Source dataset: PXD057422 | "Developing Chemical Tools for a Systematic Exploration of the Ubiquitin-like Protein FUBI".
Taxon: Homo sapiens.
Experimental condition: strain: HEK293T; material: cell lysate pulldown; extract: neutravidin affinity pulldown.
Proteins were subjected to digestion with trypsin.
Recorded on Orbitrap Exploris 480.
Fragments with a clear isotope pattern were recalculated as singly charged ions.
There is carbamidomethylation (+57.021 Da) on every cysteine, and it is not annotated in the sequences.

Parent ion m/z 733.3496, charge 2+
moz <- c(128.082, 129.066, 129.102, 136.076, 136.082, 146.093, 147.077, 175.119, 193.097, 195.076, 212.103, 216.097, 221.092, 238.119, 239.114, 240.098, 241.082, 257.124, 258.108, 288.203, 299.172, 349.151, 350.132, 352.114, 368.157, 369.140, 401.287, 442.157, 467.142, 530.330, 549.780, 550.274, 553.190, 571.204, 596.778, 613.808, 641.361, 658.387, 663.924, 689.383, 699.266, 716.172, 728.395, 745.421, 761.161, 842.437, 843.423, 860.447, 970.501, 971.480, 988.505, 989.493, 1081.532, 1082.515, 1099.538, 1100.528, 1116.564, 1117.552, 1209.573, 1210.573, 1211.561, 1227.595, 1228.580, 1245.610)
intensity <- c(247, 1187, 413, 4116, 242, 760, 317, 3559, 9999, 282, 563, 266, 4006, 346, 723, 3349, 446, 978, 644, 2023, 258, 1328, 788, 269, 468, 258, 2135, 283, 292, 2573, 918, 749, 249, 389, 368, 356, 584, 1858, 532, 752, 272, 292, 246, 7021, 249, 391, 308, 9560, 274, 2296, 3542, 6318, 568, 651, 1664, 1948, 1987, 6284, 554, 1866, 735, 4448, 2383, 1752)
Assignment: GYQQ[Deamidated]QDSQELLR
Certainty: probable
Other contenders: GYQQQ[Deamidated]DSQELLR - outside chance
The site of the modification is ambiguous.
Formula: C61H96N18O24 | Monoisotopic mass: 1464.6845 Da | Precursor error: +0.1 ppm | Share of listed intensity explained: 72% | Bond coverage: 10 of 11 | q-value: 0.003 | Taxon: Homo sapiens | Observed mass: 1464.685 Da
Interpreted peaks (best match):
136.08  imm. Y
175.12  y1
193.10  a2
216.10  internal SQ
221.09  b2
258.11  internal QQ[Deamidated]
288.20  y2
349.15  b3
401.29  y3
530.33  y4
550.27  y9-H2O^2+
641.36  y5-NH3
658.39  y5
728.40  y6-NH3
745.42  y6
842.44  y7-H2O
843.42  y7-NH3
860.45  y7
970.50  y8-H2O
971.48  y8-NH3
988.51  y8
1099.54  y9-H2O
1100.53  y9-NH3
1117.55  y9
1227.60  y10-H2O
1228.58  y10-NH3
1245.61  y10